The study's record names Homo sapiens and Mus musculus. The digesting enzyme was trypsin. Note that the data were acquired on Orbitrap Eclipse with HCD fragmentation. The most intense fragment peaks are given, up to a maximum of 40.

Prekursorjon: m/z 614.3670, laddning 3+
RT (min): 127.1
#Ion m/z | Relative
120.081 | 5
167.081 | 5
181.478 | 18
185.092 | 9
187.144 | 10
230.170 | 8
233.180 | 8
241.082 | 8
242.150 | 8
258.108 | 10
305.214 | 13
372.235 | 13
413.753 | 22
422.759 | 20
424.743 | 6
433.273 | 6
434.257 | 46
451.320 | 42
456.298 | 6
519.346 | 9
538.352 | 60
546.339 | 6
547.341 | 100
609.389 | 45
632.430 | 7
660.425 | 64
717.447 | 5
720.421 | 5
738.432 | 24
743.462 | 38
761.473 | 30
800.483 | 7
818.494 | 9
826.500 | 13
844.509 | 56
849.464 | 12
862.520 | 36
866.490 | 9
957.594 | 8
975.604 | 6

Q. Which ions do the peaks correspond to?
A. b2 = 547.341; b3 = 660.425; y2 = 538.352; b5-H2O = 844.509; b1 = 434.257; y3 = 609.389; y1 = 451.320; b4-H2O = 743.462; b5 = 862.520; b4 = 761.473; y4 = 738.432; tag ion = 305.214; y5-NH3 = 849.464; int(QE) = 258.108; y5 = 866.490; a2 = 519.346; int(LQ) = 242.150; b6-H2O = 957.594; a3 = 632.430; y5-H2O++ = 424.743; b6 = 975.604; y4-H2O = 720.421

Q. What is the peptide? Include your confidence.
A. [TMTpro]-ELLTTLQEASK[TMTpro], 99%